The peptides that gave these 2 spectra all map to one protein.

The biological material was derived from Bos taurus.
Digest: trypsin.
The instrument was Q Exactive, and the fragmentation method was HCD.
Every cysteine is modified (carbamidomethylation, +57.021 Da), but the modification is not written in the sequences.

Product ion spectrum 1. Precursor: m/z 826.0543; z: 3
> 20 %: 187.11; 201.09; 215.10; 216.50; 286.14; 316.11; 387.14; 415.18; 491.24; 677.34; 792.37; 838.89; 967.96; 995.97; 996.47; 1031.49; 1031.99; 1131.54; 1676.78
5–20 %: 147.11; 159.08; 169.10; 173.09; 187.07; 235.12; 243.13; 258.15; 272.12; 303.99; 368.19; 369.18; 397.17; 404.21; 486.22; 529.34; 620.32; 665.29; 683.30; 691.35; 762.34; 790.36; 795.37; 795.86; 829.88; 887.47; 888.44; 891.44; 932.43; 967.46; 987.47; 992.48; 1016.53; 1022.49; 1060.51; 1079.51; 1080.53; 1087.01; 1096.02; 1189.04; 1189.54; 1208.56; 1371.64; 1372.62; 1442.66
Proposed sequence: VDAEAGGTVPHAYESTVDSVSGAEK
Assignment confidence: 99%
Identified fragments: 147.11 (y1), 159.08 (internal GT), 173.09 (internal AE-28), 187.07 (internal DA), 187.11 (a2), 201.09 (internal AE), 215.10 (b2), 235.12 (internal PH), 258.15 (a3), 272.12 (internal AEA), 286.14 (b3), 316.11 (internal DAE), 397.17 (b4-18), 404.21 (y4), 415.18 (b4), 486.22 (b5), 491.24 (y5), 677.34 (y7), 683.30 (b8-18), 790.36 (y15^2+), 792.37 (y8), 829.88 (y16-18^2+), 838.89 (y16^2+), 888.44 (y17^2+), 891.44 (y9), 967.46 (y19^2+), 967.96 (y19^2+ isotope), 987.47 (y20-17^2+), 992.48 (y10), 995.97 (y20^2+), 996.47 (y20^2+ isotope), 1022.49 (y21-18^2+), 1031.49 (y21^2+), 1031.99 (y21^2+ isotope), 1079.51 (y11), 1087.01 (y22-18^2+), 1096.02 (y22^2+), 1131.54 (y23^2+), 1189.04 (y24^2+), 1189.54 (y24^2+ isotope), 1208.56 (y12), 1371.64 (y13), 1442.66 (y14), 1676.78 (y16)

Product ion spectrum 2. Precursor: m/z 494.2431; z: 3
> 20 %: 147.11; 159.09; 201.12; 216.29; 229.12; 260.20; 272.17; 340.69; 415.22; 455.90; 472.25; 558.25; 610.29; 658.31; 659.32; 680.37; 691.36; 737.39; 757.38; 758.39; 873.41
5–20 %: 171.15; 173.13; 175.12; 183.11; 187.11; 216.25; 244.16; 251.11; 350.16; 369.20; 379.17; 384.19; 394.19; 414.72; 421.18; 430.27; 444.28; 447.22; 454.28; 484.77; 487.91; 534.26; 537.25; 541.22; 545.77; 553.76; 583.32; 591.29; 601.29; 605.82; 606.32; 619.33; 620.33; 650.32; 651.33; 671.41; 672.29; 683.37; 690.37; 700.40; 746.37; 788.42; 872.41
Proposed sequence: KADDQWGPEGHLK
Assignment confidence: 99%
Identified fragments: 147.11 (y1), 159.09 (Imm-W), 183.11 (b2-17), 260.20 (y2), 340.69 (y6^2+), 369.20 (y7^2+), 421.18 (internal PEGH), 454.28 (y4), 534.26 (internal PEGHL), 541.22 (b5-17), 558.25 (b5), 583.32 (y5), 680.37 (y6), 737.39 (y7)

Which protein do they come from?
Biorientation of chromosomes in cell division 1 like 1 (BOD1L1, A0AAA9T5M5).